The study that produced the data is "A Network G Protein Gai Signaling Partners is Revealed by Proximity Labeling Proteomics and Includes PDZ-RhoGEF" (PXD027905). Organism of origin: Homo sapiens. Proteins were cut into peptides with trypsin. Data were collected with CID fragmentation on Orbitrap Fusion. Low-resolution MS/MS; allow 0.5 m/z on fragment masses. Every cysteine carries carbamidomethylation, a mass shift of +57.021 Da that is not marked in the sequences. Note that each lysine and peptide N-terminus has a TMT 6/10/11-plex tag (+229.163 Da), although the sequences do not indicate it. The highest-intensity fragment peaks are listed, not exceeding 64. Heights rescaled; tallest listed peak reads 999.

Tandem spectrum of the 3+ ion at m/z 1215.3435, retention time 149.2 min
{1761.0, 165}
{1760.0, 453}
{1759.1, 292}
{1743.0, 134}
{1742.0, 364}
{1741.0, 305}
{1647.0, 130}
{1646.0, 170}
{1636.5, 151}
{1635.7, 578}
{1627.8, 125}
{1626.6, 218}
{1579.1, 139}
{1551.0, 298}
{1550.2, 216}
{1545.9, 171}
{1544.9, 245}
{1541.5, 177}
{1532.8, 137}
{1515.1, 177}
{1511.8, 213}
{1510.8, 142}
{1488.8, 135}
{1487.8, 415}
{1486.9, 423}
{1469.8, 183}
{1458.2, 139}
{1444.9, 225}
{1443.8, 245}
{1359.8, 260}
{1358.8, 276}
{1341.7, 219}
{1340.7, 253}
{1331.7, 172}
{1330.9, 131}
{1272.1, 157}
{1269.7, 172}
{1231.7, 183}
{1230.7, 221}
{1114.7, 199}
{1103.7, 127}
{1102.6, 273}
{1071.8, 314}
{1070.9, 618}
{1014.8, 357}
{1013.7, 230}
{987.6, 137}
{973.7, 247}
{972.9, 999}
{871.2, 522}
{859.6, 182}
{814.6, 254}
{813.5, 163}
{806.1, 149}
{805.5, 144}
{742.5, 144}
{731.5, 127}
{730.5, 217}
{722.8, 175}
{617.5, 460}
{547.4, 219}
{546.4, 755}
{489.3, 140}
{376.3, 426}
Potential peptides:
1) LTAQVASLTSELTTLNATIQQQDQELAGLK (prob. 99%)
Error: +0.0 ppm | Matched intensity: 66% | Bond coverage: 21 of 29 | Source protein: Nuclear mitotic apparatus protein 1 (NUMA1, Q14980) | Residues: 496-525 | Stretches of unproven order: L1-V5, S7-L8, S10-E11, N16-A17, T18-I19
Peak labels:
- y1, 376.3
- y2, 489.3
- y3, 546.4
- y4, 617.5
- y5, 730.5
- y6, 859.6
- y7, 987.6
- y8, 1102.6
- y9, 1230.7
- y10, 1358.8
- y11, 1486.9
- b5, 742.5
- b6, 813.5
- b8, 1013.7
- b9, 1114.7
- b11, 1330.9
- b12, 1443.8
- b13, 1544.9
- b14, 1646.0
- b15, 1759.1
- b17^2, 972.9
- b22^2, 1272.1
- b25^2, 1458.2
- b27^2, 1550.2
- y10-H2O, 1340.7
- y11-NH3, 1469.8
- b15-H2O, 1741.0
- b15-H2O^2, 871.2
- b19-H2O^2, 1070.9
- y3+i, 547.4
- y5+i, 731.5
- y8+i, 1103.7
- y9+i, 1231.7
- y10-H2O+i, 1341.7
- y10+i, 1359.8
- b12+i, 1444.9
- y11+i, 1487.8
- b13+i, 1545.9
- b14+i, 1647.0